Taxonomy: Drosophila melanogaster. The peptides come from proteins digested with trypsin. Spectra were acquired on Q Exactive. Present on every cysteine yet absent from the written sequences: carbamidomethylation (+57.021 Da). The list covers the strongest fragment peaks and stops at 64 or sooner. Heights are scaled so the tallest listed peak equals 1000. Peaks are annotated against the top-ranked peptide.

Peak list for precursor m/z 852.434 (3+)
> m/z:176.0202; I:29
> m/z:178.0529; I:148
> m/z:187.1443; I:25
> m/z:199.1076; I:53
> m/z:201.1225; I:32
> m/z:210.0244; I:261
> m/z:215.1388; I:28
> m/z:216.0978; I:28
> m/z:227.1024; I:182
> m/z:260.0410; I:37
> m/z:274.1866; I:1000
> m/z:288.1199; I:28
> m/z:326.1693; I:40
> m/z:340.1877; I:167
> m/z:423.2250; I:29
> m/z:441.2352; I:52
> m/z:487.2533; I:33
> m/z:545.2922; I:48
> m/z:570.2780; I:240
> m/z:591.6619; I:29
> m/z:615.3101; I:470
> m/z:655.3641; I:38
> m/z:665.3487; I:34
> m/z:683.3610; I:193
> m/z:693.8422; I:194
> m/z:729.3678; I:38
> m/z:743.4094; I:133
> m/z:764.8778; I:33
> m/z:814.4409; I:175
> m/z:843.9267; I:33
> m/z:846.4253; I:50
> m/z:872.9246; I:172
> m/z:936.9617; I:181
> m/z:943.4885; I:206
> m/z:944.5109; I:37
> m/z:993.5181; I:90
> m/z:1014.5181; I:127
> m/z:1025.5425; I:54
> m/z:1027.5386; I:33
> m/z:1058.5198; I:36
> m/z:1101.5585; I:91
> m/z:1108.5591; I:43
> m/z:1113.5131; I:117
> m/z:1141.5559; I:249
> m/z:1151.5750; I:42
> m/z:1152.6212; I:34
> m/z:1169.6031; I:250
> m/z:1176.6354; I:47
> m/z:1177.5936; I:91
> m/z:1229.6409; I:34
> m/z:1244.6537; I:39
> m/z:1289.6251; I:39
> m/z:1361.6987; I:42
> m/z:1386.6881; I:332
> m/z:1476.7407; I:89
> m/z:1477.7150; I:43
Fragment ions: 274.1866: y2 +VR, 615.3101: y5 +PED, 743.4094: y6 +K, 814.4409: y7 +A, 943.4885: y8 +E, 1014.5181: y9 +A, 1101.5585: y10 +S, 1289.6251: y12 +ST, 1386.6881: y13 +P, 693.8422: y13^2+, 729.3678: y14^2+ +A, 764.8778: y15^2+ +A, 872.9246: y17^2+ +SE, 936.9617: y18^2+ +K, 993.5181: y19^2+ +I, 1108.5591: y21^2+ +TE, 1229.6409: y23^2+ +EL, 227.1024: b2 +PE, 340.1877: b3 +L, 441.2352: b4 +T, 570.2780: b5 +E, 683.3610: b6 +I, 1027.5386: b9 +KSE, 1169.6031: b11 +AA, 1141.5559: b22^2+, 423.2250: b4-H2O, 665.3487: b6-H2O, 1151.5750: b11-H2O, 199.1076: a2, 655.3641: a6, 846.4253: parent-H2O^3+, 187.1443: int LT-CO, 215.1388: int LT, 288.1199: int SEA
Proposed peptide: PELTEIKSEAAPSTSAEAKPEDVR
Confidence in the match: 0.99
Next best: none in contention
Intensity explained: 79%
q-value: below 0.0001
Species: Drosophila melanogaster
Precursor neutral mass: 2554.280 Da